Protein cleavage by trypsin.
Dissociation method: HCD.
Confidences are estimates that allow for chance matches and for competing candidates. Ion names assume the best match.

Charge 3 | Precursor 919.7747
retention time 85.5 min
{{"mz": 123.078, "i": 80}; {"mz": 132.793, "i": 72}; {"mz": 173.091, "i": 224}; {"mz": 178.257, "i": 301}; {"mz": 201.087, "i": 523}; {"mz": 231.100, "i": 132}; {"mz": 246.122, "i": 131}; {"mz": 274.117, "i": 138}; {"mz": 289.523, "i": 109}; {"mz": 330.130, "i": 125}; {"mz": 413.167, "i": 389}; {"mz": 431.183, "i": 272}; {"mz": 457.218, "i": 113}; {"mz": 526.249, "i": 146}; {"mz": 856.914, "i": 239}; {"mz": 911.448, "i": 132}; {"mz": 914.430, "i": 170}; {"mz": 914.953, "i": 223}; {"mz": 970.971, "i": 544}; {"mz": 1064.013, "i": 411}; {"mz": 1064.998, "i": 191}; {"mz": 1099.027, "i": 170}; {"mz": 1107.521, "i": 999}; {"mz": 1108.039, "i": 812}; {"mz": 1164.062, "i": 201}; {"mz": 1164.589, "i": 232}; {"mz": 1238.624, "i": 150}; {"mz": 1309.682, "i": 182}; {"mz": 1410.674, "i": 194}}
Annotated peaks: 1238.62 [y10], 1309.68 [y11 +A], 856.91 [y15^2], 914.43 [y16^2 +D], 970.97 [y17^2 +L], 1064.01 [y18^2 +W], 1107.52 [y19^2 +S], 1164.06 [y20^2 +I], 201.09 [b2 +AE], 330.13 [b3 +E], 431.18 [b4 +T], 1099.03 [y19-17^2], 413.17 [b4-18], 526.25 [b5-18], 173.09 [a2], 246.12 [internal-SW-28], 274.12 [internal-SW]
Peptide call: AEETISWLDSNTTASKEEFDDKLK (0.90)
PTMs: none | Chemical formula: C119H185N29O46 | Calculated mass: 2756.3028 Da | Bond coverage: 10 of 23 | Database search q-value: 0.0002 | Order not shown by the fragments: A1-E2, S10-T13, S15-K24